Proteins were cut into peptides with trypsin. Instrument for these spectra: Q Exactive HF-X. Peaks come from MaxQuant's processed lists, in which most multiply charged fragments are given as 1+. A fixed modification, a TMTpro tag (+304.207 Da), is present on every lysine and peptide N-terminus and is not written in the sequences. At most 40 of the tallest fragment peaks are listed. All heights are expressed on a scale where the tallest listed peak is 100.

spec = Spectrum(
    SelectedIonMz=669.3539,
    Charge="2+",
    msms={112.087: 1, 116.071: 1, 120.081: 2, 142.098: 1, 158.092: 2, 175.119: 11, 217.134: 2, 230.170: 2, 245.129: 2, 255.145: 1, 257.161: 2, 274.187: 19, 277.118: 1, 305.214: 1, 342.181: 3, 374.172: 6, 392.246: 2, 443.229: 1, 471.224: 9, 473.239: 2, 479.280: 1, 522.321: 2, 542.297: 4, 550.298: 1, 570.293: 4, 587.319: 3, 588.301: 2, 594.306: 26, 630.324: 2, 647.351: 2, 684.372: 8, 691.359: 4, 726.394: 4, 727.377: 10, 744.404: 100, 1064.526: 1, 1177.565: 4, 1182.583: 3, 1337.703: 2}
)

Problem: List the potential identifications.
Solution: SSDPPFEVR
Match confidence: 99%

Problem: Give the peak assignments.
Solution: {"y6": 744.404, "b3": 594.306, "y2": 274.187, "y1": 175.119, "y6-NH3": 727.377, "int PPFE": 471.224, "int PFE": 374.172, "int PPFEV": 570.293, "y6-H2O": 726.394, "b4": 691.359, "int PPF": 342.181, "y1-NH3": 158.092, "int PF": 245.129, "y5": 647.351, "imm. F": 120.081, "p": 1337.703, "y5-NH3": 630.324, "y2-NH3": 257.161, "int PF-CO": 217.134, "b1": 392.246, "int PFEV": 473.239, "intact tag": 305.214, "b2": 479.280, "y4": 550.298, "int FE": 277.118, "b7": 1064.526, "imm. R-NH3": 112.087}

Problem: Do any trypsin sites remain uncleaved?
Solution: No missed cleavages.

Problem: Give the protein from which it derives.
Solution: Pyruvate dehydrogenase E1 component subunit alpha, somatic form, mitochondrial (PDHA1, P08559), residues 370 to 378.